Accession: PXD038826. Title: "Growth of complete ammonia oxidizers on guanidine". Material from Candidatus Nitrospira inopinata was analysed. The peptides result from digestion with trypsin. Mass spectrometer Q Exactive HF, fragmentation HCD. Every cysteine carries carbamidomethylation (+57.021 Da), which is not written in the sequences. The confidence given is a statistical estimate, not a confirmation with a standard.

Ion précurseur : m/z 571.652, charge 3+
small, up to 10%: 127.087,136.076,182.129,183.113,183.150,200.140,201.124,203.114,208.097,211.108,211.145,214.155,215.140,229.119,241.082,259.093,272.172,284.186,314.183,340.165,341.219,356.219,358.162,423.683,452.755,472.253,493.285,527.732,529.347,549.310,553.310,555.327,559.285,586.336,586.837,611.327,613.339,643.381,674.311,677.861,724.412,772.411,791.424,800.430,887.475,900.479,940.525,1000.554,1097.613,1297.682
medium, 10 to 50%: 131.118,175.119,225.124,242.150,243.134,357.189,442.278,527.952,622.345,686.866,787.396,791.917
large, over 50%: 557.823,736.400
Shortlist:
1. IQVEEPIYIRPAER: confident, 99%
Modified residues: none
Molecular formula: C77H125N21O23
Cleavages seen: 8 of 13
Order not shown by the fragments: P6-I7, Y8-R10, P11-E13
Marked peaks:
- y1 +R, 175.119
- y4 +PAE, 472.253
- y7(2+) +YIR, 452.755
- y9(2+) +PI, 557.823
- y10(2+) +E, 622.345
- y11(2+) +E, 686.866
- y12(2+) +V, 736.400
- y13(2+) +Q, 800.430
- b2 +IQ, 242.150
- b3 +V, 341.219
- y3-H2O, 357.189
- y5-NH3, 611.327
- y6-NH3, 724.412
- y7-NH3, 887.475
- y8-NH3, 1000.554
- y9-NH3, 1097.613
- y9-NH3(2+), 549.310
- y10-H2O(2+), 613.339
- y11-H2O(2+), 677.861
- y13-NH3(2+), 791.917
- b2-NH3, 225.124
- b7-H2O, 791.424
- a2, 214.155
- internal PI-CO, 183.150
- internal VE-CO, 201.124
- internal VE-H2O, 211.108
- internal PI, 211.145
- internal VE, 229.119
- internal EE-H2O, 241.082
- internal EE, 259.093
- internal VEE, 358.162
- immonium Y, 136.076